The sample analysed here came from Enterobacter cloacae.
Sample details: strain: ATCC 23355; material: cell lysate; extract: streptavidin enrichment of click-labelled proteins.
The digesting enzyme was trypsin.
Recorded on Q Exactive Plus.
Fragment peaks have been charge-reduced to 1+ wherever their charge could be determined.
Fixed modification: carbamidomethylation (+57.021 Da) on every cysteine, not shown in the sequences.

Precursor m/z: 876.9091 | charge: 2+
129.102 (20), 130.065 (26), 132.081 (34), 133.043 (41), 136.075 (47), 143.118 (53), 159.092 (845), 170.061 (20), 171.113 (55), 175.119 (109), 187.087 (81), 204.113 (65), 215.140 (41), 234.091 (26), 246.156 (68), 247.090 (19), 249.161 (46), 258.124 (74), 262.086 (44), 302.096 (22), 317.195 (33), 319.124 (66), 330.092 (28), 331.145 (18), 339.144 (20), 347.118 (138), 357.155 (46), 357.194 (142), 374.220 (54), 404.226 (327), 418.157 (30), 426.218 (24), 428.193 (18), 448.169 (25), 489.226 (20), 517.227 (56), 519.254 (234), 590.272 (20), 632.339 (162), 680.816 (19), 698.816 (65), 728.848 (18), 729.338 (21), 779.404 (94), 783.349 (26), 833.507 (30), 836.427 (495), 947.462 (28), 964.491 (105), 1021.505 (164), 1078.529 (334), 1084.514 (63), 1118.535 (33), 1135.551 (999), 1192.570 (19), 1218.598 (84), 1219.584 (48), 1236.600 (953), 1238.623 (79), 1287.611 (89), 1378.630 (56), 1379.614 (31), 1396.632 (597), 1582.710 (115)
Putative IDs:
1. VAWCTGGGQGFIDSAAR (confidence 99%)
Precursor error: -0.7 ppm
Explained intensity: 87%
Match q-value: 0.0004
Observed mass: 1751.804 Da
Stretches of unproven order: V1-A2
Peak identities: 133.043 Imm-C(cam), 143.118 a2, 159.092 Imm-W, 171.113 b2, 175.119 y1, 234.091 CT-CO internal, 246.156 y2, 258.124 AW internal, 262.086 CT internal, 317.195 y3, 319.124 WC-CO internal, 347.118 WC internal, 357.194 b3, 404.226 y4, 418.157 AWC internal, 448.169 WCT internal, 489.226 a4, 517.227 b4, 519.254 y5, 632.339 y6, 698.816 y14++, 779.404 y7, 783.349 y15-NH3++, 836.427 y8, 947.462 y9-NH3, 964.491 y9, 1021.505 y10, 1078.529 y11, 1118.535 y12-NH3, 1135.551 y12, 1218.598 y13-H2O, 1219.584 y13-NH3, 1236.600 y13, 1378.630 y14-H2O, 1379.614 y14-NH3, 1396.632 y14, 1582.710 y15